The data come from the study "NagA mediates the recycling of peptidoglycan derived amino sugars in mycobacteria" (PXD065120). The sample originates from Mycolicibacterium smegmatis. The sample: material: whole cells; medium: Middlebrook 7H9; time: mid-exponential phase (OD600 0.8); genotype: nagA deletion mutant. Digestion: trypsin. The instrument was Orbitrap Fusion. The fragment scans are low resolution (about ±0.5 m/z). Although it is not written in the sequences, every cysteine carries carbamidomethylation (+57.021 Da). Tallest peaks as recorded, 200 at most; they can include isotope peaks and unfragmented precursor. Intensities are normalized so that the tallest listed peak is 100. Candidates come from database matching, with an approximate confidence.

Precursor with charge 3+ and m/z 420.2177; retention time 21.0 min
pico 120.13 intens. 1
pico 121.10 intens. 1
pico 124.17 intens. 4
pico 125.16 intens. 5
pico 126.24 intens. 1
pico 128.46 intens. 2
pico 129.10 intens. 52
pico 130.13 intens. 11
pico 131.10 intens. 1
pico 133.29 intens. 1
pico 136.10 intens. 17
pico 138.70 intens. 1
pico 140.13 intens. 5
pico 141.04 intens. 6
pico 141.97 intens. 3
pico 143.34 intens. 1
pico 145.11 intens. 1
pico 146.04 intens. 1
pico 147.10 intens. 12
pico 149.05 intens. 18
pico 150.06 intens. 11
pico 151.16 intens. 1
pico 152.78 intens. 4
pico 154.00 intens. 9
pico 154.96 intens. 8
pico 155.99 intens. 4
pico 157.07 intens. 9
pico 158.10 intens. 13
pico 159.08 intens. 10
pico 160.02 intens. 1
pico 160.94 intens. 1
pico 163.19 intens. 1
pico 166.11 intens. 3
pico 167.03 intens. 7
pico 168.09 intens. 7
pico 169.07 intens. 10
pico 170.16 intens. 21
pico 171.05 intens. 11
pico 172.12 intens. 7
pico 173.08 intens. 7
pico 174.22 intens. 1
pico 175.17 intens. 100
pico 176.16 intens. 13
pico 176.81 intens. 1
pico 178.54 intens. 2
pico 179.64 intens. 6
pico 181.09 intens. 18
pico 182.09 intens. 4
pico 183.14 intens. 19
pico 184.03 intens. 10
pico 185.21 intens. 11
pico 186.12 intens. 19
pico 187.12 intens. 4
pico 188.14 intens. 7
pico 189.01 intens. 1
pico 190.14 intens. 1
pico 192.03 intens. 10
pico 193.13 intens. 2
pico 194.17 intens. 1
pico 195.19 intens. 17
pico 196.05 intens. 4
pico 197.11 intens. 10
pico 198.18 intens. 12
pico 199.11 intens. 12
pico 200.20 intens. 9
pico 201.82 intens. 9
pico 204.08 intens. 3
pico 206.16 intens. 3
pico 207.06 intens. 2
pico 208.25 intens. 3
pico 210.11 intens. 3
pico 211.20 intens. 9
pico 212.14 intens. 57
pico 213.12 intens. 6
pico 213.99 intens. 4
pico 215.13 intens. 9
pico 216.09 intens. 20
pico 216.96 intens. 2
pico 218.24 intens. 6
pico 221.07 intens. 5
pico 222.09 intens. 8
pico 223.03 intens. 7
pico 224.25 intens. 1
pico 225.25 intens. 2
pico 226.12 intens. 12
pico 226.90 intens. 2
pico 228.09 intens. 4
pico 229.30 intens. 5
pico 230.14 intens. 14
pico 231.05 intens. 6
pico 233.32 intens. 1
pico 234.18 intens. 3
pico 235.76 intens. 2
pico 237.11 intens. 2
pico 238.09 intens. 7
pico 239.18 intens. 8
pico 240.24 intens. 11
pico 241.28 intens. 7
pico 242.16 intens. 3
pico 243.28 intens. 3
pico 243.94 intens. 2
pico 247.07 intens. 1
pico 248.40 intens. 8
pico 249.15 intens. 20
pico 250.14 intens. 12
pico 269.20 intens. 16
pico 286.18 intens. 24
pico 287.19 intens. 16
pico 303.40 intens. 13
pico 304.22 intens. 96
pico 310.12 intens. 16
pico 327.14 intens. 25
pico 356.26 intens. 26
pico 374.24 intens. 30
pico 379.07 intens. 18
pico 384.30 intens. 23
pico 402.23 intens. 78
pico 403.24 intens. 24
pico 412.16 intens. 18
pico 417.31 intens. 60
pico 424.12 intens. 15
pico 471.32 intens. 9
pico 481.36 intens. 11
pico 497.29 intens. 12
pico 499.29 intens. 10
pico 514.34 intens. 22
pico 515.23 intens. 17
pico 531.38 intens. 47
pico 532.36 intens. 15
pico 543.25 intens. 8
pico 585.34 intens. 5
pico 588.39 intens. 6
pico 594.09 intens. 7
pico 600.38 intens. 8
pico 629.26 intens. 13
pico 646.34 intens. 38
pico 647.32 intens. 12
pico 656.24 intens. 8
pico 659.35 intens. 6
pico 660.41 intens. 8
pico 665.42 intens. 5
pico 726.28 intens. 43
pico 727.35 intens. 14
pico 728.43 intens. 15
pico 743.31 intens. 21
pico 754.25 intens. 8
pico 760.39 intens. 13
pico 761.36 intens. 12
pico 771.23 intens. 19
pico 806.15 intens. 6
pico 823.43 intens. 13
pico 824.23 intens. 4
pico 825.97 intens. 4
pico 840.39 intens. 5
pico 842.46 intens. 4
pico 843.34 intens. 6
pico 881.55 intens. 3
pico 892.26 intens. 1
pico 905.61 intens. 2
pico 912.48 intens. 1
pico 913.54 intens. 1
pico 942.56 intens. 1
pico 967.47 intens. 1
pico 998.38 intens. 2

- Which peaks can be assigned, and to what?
  y1 +R = 175.17, y2 +E = 304.22, y3 +I = 417.31, y4 +N = 531.38, y5 +D = 646.34, y6 +N = 760.39, b2 +KS = 216.09, b4 +SV = 402.23, b4(2+) = 201.82, b5 +P = 499.29, b7 +ND = 728.43, b8 +N = 842.46, y1-NH3 = 158.10, y4-NH3 = 514.34, b2-H2O = 198.18, b4-H2O = 384.30, b5-H2O = 481.36, a2 = 188.14, a4 = 374.24, b3-NH3 or y2-H2O = 286.18, b4 M+1 = 403.24, y4 M+1 = 532.36, y5 M+1 = 647.32

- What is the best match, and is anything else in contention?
  KSSVPNDNIER
Match confidence: 99%